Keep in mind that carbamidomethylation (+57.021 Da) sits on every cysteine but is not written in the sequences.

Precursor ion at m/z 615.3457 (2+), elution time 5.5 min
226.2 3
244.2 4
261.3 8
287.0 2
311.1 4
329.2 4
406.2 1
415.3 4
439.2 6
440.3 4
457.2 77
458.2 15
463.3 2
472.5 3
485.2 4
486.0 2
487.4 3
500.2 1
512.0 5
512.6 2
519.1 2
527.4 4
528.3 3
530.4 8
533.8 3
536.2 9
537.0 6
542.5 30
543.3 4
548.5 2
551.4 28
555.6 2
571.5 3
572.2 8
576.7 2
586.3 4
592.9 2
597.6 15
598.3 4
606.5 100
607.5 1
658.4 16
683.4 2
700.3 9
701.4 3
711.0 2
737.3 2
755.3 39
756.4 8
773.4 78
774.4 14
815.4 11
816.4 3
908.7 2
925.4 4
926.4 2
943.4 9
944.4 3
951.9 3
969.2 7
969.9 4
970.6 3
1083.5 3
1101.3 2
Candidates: {"SAKKDKDPVNK": "high"}
PTMs: none
Calculated mass: 1228.6776 Da
Intensity explained: 74%
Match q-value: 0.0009
Residues whose order the peaks leave open: S1-A2, P8-V9
Identified fragments:
226.2 3 ?
244.2 4 ?
261.3 8 y2
287.0 2 ?
311.1 4 ?
329.2 4 ?
406.2 1 ?
415.3 4 b4
439.2 6 y4-H2O
440.3 4 ?
457.2 77 y4
458.2 15 y4 isotope
463.3 2 ?
472.5 3 ?
485.2 4 ?
486.0 2 ?
487.4 3 ?
500.2 1 ?
512.0 5 ?
512.6 2 ?
519.1 2 ?
527.4 4 ?
528.3 3 ?
530.4 8 b5
533.8 3 ?
536.2 9 y9^2
537.0 6 ?
542.5 30 b10^2
543.3 4 ?
548.5 2 ?
551.4 28 ?
555.6 2 ?
571.5 3 ?
572.2 8 y5
576.7 2 ?
586.3 4 ?
592.9 2 ?
597.6 15 ?
598.3 4 ?
606.5 100 prec-H2O^2
607.5 1 ?
658.4 16 b6
683.4 2 ?
700.3 9 y6
701.4 3 y6 isotope
711.0 2 ?
737.3 2 ?
755.3 39 b7-H2O
756.4 8 ?
773.4 78 b7
774.4 14 b7 isotope
815.4 11 y7
816.4 3 y7 isotope
908.7 2 ?
925.4 4 y8-H2O
926.4 2 ?
943.4 9 y8
944.4 3 y8 isotope
951.9 3 ?
969.2 7 ?
969.9 4 ?
970.6 3 ?
1083.5 3 b10
1101.3 2 ?

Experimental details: The material is from Homo sapiens. The sample: material: cultured cells; health: colorectal cancer; mixed cell lines: SW480 (non-metastatic) and SW620 (metastatic). The proteins had been digested by trypsin. Measured on LTQ Orbitrap Velos. Low-resolution MS/MS; allow 0.5 m/z on fragment masses.